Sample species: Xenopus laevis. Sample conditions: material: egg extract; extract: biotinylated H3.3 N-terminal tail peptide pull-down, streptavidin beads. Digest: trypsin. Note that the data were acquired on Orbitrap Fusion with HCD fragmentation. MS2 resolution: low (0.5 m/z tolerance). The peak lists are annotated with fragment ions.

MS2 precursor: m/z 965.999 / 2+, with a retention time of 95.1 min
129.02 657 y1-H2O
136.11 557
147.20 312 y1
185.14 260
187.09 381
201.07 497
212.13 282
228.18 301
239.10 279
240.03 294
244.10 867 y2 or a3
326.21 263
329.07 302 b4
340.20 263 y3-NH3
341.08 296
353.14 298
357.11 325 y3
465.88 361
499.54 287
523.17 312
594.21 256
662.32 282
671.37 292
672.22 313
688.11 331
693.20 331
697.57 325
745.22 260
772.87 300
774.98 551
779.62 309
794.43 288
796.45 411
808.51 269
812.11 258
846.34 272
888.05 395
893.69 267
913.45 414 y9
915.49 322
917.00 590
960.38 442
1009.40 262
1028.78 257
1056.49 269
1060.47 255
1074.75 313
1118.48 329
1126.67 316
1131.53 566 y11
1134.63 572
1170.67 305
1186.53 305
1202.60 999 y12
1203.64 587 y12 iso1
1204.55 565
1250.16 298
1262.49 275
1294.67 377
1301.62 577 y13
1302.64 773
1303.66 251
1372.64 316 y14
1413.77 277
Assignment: ASLGETAVACDFGPLAALPK, probability 99%
PTMs: none | Elemental formula: C86H139N21O27S | Calculated monoisotopic mass: 1929.9870 Da | Protein match: Nucleoporin 88kDa S homeolog (nup88.S, Q6DDV7) | Residues the ladder does not order: A1-G4, E5-T6, C10-D11, F12-A17, L18-P19